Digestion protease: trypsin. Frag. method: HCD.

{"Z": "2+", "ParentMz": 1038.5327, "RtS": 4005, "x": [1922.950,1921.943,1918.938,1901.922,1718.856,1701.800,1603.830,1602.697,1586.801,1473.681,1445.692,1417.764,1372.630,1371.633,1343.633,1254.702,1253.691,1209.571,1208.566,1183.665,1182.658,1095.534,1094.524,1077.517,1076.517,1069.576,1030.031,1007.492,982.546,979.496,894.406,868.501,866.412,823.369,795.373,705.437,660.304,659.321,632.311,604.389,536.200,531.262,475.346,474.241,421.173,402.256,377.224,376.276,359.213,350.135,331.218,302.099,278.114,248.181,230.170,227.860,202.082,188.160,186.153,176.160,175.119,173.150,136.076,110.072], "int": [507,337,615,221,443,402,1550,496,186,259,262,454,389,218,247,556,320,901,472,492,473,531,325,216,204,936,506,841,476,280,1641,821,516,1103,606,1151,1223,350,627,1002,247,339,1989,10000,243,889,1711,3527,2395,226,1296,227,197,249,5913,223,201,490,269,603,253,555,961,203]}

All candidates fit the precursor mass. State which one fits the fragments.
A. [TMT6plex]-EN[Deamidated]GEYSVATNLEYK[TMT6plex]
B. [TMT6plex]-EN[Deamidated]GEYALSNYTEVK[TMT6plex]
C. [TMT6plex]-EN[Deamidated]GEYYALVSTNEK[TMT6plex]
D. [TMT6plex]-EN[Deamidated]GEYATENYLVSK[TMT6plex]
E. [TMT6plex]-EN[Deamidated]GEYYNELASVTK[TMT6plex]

The answer is B, [TMT6plex]-EN[Deamidated]GEYALSNYTEVK[TMT6plex]. Counting the matched b and y ions gives 7 for A, 19 for B, 7 for C, 9 for D and 7 for E.

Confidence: near certain
Annotated peaks:
m/z 474.24: b2
m/z 230.17: tag ion
m/z 376.28: y1
m/z 359.21: b1
m/z 475.35: y2
m/z 894.41: b6
m/z 331.22: a1
m/z 660.30: b4
m/z 705.44: y4
m/z 823.37: b5
m/z 604.39: y3
m/z 136.08: Y immonium
m/z 1069.58: y7
m/z 1007.49: b7
m/z 868.50: y5
m/z 632.31: a4
m/z 795.37: a5
m/z 866.41: a6
m/z 1183.67: y8+i
m/z 982.55: y6
m/z 1182.66: y8
m/z 1208.57: b9
m/z 531.26: b3
m/z 1094.52: b8
m/z 1253.69: y9
m/z 979.50: a7
m/z 1343.63: a10
m/z 421.17: internal-GEYA
m/z 302.10: internal-N[Deamidated]GE
m/z 350.14: internal-GEY
m/z 1371.63: b10
m/z 1077.52: b8-H2O+i
m/z 1076.52: b8-H2O
m/z 202.08: internal-SN
m/z 278.11: internal-NY